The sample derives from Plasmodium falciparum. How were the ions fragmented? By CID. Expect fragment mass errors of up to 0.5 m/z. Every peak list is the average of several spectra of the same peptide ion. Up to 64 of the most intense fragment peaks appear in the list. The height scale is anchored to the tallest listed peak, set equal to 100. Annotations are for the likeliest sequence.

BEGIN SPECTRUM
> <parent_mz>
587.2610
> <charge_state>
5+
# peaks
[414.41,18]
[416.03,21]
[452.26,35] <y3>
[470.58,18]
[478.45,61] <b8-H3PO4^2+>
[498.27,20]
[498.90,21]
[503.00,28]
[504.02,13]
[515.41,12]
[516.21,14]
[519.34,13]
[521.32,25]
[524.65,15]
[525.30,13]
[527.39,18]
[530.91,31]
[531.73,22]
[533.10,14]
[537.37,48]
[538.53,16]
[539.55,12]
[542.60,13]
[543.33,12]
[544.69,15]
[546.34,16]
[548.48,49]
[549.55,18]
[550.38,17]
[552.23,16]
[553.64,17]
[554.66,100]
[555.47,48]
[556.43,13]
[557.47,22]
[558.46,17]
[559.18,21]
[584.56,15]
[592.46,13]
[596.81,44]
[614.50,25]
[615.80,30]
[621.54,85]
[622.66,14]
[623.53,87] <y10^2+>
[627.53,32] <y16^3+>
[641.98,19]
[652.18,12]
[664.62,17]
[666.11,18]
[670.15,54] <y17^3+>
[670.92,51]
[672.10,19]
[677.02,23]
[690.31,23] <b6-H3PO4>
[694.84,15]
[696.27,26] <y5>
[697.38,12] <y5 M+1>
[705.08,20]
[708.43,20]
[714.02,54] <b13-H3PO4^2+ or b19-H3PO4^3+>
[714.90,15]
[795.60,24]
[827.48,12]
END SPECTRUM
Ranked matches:
1. RDYS(+79.97)VSHKEGGNNYHINGKEDNYR | 50%
2. RDYSVS(+79.97)HKEGGNNYHINGKEDNYR | 45%